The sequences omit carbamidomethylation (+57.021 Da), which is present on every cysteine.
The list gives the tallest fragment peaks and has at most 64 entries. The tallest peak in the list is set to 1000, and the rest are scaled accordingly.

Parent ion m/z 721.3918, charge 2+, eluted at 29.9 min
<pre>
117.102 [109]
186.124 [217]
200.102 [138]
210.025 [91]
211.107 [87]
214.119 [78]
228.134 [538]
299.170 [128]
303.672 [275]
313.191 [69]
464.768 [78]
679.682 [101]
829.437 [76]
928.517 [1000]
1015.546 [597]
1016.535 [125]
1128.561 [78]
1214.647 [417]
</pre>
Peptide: VQAQSPGGATLTVGR (fairly high)
Mods: none; Elemental formula: C60H104N20O21; Calculated monoisotopic mass: 1440.7685 Da; Explained intensity: 69%; Bond coverage: 4 of 14; Neutral mass: 1440.769 Da
Matched peaks:
  928.517 y10
  1015.546 y11 +S
  1214.647 y13 +AQ
  228.134 b2 +VQ
  299.170 b3 +A
  211.107 b2-NH3
  200.102 internal QA

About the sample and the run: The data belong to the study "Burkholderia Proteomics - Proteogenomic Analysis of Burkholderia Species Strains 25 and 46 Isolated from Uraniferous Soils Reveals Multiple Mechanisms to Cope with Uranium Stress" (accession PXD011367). Sample from Burkholderia sp. H5.7(2011). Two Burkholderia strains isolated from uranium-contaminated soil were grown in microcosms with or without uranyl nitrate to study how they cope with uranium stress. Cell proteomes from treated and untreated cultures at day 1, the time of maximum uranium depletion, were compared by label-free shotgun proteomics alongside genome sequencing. Recorded for this sample: strain: SRS-46; genome: SAMN08567954; material: cells; treatment: uranyl nitrate; dose: 1000 µM uranium; time: 1 day; medium: 4 M medium with 0.04% yeast extract. Protease: trypsin. Instrument = Q Exactive.